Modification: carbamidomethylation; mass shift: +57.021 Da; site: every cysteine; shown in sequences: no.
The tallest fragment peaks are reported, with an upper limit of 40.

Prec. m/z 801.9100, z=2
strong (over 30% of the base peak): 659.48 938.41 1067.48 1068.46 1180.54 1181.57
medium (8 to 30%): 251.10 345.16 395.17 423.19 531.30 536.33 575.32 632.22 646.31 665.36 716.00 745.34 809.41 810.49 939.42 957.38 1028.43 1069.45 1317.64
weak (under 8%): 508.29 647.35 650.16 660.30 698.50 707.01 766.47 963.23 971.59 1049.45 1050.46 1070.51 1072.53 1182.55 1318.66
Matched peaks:
mz,ion
345.16,y3
395.17,a4
423.19,b4
508.29,a5
536.33,b5
575.32,y5
646.31,y6
659.48,y11++
665.36,b6
707.01,y12-H2O++
716.00,y12++
766.47,a7
809.41,y7
810.49,y7 13C
938.41,y8
957.38,b8
1028.43,b9
1049.45,y9-H2O
1067.48,y9
1068.46,y9 13C
1180.54,y10
1181.57,y10 13C
1317.64,y11
1318.66,y11 13C
Sequence: TALHLEEYATEGLR
How sure: very strong
Mods: none; Molecular formula: C70H111N19O24; Monoisotopic mass: 1601.8049 Da; Precursor mass error: +0.3 ppm; Protein match: Phospholipid-transporting ATPase DNF2 (DNF2, Q12675); Location: 939-952; Species: Saccharomyces cerevisiae; Measured neutral mass: 1601.805 Da; Order not shown by the fragments: T1-A2, T10-E11, G12-R14

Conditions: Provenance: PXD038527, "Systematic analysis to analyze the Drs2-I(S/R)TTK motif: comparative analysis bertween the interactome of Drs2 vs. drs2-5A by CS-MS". The analysed material came from Saccharomyces cerevisiae. Experimental condition: material: cells; treatment: DSSO crosslinking 2.5 mM; extract: GFP-Trap pull-down. The digest was prepared with trypsin. MS instrument: LTQ Orbitrap Velos | fragmentation: CID. Low-resolution MS/MS; allow 0.5 m/z on fragment masses.